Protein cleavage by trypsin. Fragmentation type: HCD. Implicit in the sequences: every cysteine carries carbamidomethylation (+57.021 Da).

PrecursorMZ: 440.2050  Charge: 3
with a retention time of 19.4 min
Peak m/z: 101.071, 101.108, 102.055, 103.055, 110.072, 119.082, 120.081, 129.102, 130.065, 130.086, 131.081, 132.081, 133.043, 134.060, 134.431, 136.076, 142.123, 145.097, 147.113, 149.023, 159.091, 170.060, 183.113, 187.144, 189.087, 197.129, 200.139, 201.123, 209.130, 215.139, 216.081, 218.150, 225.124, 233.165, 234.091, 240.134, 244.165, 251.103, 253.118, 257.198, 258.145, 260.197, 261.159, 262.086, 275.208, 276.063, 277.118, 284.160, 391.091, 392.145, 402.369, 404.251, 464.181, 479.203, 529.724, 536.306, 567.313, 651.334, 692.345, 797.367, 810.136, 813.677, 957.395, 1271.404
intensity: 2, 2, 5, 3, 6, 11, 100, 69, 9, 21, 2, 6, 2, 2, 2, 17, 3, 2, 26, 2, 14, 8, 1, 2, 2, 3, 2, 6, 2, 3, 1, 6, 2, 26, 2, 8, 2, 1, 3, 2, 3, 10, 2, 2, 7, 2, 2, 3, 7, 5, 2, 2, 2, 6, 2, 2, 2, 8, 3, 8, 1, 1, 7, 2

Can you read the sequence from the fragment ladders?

With a charge of 3+, the precursor at m/z 440.2050 amounts to 1317.593 Da as a neutral molecule.

y series, read from the C-terminus, beginning at water plus a proton (19.018):
y1 147.113: +128.095 = K
y2 275.208: +128.095 = K
y3 404.251: +129.043 = E
y4 567.313: +163.062 = Y
y6 797.367: +230.054 = tentatively D + D
y7 957.395: +160.028 = C(+57.02)
Gap from the last y ion to MH+: 361.21 = a gap that this step does not resolve

So far the sequence reads <gap 361.21>C<gap 230.054>YEKK, with masses in place of the unread parts.

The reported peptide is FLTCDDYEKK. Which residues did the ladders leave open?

FLT weighs 361.200, for the gap of 361.21.
DD weighs 230.054, for the gap of 230.054.
Peptide mass: 1317.591 Da (calculated).

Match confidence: near certain
Assignments: imm. K 101.108, imm. E 102.055, imm. F 120.081, y1-H2O 129.102, y1-NH3 130.086, imm. C(cam) 133.043, imm. Y 136.076, y1 147.113, int LT-CO 187.144, int LT-H2O 197.129, int LT 215.139, a2 233.165, int TC-CO 234.091, int EK-H2O 240.134, y2-H2O 257.198, int EK 258.145, b2 261.159, int TC 262.086, y2 275.208, int CD 276.063, y4^2 284.160, int CDD 391.091, y3 404.251, y7^2 479.203, y8^2 529.724, y4 567.313, y6 797.367, y7 957.395